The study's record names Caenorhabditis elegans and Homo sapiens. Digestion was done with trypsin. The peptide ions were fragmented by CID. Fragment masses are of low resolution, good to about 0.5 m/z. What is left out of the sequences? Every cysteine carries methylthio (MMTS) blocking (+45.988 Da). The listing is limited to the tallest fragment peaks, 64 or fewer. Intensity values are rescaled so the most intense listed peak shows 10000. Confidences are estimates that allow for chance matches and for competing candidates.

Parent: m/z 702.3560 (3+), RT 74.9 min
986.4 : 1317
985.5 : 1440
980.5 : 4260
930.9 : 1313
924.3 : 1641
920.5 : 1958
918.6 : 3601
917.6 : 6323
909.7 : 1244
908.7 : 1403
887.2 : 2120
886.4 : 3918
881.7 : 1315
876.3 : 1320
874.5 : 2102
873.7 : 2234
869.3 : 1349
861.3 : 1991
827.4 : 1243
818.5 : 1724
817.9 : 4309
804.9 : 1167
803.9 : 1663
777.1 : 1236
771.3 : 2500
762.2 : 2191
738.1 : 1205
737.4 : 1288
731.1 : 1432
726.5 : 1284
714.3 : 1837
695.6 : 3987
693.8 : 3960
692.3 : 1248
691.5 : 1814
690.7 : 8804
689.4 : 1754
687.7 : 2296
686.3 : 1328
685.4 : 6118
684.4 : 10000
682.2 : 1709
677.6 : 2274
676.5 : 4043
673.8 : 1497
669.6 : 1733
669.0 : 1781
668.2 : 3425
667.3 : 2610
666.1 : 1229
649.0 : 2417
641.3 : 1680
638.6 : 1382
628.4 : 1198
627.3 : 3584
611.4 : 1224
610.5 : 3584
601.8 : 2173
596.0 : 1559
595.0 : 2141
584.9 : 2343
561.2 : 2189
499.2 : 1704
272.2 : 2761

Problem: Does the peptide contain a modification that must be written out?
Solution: Negative.

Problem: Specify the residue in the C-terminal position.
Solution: Arginine [R].

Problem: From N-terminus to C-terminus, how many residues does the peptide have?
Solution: 19 residues.

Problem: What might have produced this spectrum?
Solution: ENKLPCIYLVDSGGANLPR, almost certain, 99%

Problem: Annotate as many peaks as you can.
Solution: 272.2 y2 +PR, 499.2 y4 +NL, 627.3 y6 +GA, 684.4 y7 +G, 771.3 y8 +S, 886.4 y9 +D, 985.5 y10 +V, 561.2 b9++, 610.5 b10++ +V, 668.2 b11++ +D, 803.9 b15++, 917.6 b17++ +NL, 667.3 y7-NH3, 714.3 b6-NH3, 628.4 y6 iso1, 887.2 y9 iso1

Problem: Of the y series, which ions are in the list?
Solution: y2, y4, y6, y7, y8, y9 and y10.

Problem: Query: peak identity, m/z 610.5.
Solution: m/z 610.5 represents b10++, namely the first 10 residues (ENKLPCIYLV), charge 2+.